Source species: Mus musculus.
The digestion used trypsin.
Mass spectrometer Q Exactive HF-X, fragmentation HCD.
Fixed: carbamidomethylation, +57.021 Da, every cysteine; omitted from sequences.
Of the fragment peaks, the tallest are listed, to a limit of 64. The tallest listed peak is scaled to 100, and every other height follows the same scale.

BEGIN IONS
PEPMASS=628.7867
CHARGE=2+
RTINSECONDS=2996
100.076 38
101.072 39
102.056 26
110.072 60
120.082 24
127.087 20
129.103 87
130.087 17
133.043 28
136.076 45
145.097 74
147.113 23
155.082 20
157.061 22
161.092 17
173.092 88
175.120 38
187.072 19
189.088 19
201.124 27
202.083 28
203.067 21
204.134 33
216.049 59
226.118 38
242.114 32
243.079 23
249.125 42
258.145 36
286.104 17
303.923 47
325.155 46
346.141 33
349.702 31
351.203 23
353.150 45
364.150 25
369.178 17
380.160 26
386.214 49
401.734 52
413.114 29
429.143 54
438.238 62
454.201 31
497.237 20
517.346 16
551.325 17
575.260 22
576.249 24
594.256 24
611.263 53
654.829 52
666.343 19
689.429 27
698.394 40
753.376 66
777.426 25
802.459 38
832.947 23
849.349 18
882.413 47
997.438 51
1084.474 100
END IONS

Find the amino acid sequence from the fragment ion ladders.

Precursor m/z 628.7867 at 2+ works out to 1255.559 Da neutral mass.

y ions: C-terminus first, starting mass water plus a proton (19.018):
y1 147.113: +128.095 = K
y2 204.134: +57.021 = G
y3 351.203: +147.069 = F
y4 438.238: +87.035 = S
y5 551.325: +113.087 = L/I
y6 666.343: +115.018 = D
y7 753.376: +87.033 = S
y8 882.413: +129.037 = E
y9 997.438: +115.025 = D
y10 1084.474: +87.036 = S
Step from the final y ion to the whole peptide (MH+): 172.09 = maybe A + T; order not shown

Result: [172.09]SDESDLSFGK, incomplete where a mass is shown. I and L are not distinguished.

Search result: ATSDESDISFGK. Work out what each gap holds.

The gap of 172.09 is AT, calculated 172.085.
The peptide's calculated mass is 1255.557 Da.

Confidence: 0.99
Peak assignments: 102.056: E immonium, 120.082: F immonium, 129.103: y1-H2O, 130.087: y1-NH3, 145.097: a2, 147.113: y1, 155.082: b2-H2O, 173.092: b2, 204.134: y2, 242.114: b3-H2O, 351.203: y3, 438.238: y4, 551.325: y5, 666.343: y6, 753.376: y7, 882.413: y8, 997.438: y9, 1084.474: y10